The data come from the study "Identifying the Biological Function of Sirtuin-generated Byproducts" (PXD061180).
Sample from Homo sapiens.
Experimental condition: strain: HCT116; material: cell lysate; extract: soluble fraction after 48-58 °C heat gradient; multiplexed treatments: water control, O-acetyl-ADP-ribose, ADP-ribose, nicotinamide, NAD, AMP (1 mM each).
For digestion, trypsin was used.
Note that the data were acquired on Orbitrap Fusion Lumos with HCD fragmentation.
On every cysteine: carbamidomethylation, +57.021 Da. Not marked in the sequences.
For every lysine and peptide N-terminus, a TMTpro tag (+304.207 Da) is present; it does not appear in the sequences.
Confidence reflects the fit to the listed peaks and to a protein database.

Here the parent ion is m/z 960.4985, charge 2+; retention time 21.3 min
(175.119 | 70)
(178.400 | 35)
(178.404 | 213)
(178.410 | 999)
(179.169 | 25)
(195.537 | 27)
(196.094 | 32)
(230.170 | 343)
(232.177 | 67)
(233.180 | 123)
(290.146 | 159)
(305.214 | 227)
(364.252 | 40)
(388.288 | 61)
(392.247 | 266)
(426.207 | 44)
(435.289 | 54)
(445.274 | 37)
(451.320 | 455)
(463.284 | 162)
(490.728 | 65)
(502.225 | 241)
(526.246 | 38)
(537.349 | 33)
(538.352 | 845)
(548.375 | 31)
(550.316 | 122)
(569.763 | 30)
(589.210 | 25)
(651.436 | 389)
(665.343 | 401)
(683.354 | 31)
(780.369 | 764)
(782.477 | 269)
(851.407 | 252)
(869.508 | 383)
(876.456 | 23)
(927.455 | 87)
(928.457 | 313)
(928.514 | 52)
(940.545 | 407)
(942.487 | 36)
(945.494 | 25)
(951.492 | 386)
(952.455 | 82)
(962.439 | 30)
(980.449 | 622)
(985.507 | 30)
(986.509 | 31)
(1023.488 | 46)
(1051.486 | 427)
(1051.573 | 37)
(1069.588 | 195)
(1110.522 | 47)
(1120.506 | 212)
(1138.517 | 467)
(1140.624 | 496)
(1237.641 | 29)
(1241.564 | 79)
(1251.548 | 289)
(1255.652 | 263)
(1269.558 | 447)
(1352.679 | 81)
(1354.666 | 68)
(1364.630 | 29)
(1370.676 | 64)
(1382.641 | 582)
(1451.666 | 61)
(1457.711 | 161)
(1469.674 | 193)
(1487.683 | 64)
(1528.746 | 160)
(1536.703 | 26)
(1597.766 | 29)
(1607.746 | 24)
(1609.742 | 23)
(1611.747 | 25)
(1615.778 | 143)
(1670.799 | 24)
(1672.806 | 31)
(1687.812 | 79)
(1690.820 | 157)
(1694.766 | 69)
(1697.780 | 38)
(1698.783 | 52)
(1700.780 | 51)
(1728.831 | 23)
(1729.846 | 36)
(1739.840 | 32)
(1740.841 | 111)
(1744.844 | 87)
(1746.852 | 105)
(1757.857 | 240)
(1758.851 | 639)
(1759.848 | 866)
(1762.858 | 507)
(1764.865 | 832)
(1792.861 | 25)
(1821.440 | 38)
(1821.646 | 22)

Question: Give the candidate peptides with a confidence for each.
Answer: SASDDAEASMISK [99%]

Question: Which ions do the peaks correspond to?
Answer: whole tag (305.21), a1 (364.25), b1 (392.25), a2 (435.29), b2-18 (445.27), y1 (451.32), b2 (463.28), y2 (538.35), b3 (550.32), y3 (651.44), b4 (665.34), b5 (780.37), y4 (782.48), b6 (851.41), y5 (869.51), y6 (940.55), precursor-18^2 (951.49), a7 (952.46), b7-18 (962.44), b7 (980.45), a8 (1023.49), b8 (1051.49), y7-18 (1051.57), y7 (1069.59), a9 (1110.52), b9-18 (1120.51), b9 (1138.52), y8 (1140.62), y9-18 (1237.64), a10 (1241.56), b10-18 (1251.55), y9 (1255.65), b10 (1269.56), y10-18 (1352.68), b11-18 (1364.63), y10 (1370.68), b11 (1382.64), b12-18 (1451.67), y11 (1457.71), b12 (1469.67), y12 (1528.75)